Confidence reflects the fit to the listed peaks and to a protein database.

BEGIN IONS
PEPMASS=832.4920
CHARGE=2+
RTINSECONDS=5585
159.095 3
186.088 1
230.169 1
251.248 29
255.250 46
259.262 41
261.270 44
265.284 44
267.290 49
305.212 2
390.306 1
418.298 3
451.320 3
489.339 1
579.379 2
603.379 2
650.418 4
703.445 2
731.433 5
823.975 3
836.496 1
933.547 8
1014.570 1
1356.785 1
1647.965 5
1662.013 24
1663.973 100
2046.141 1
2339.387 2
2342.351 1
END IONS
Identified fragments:
- y(1), 451.32
- y(2), 579.38
- y(3), 650.42
- y(4), 836.50
- y(5), 933.55
- b(1), 418.30
- b(2), 489.34
- b(3), 603.38
- b(4), 731.43
- b(6), 1014.57
- a(1), 390.31
- a(4), 703.45
- precursor-NH3^2, 823.98
- precursor, 1663.97
- intact tag, 305.21
Ranked matches:
1. (tmtpro)-IANQPWAQK(tmtpro), 0.90
Mods: a TMTpro tag on the N-terminus and a TMTpro tag on K9
Precursor error: -0.5 ppm
Explained intensity: 32%
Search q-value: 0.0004

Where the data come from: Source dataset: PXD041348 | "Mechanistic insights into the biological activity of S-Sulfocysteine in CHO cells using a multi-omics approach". Sample: Cricetulus griseus. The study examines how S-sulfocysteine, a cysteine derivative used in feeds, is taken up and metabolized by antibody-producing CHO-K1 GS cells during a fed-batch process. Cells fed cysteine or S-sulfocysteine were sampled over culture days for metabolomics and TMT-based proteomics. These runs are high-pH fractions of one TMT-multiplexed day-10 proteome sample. Sample conditions: run type: fraction series; strain: CHO-K1 GS; material: cells; extract: tryptic peptides, high pH reversed-phase fraction; fraction: fraction 4. Digestion protease: trypsin. Instrument used: timsTOF Pro.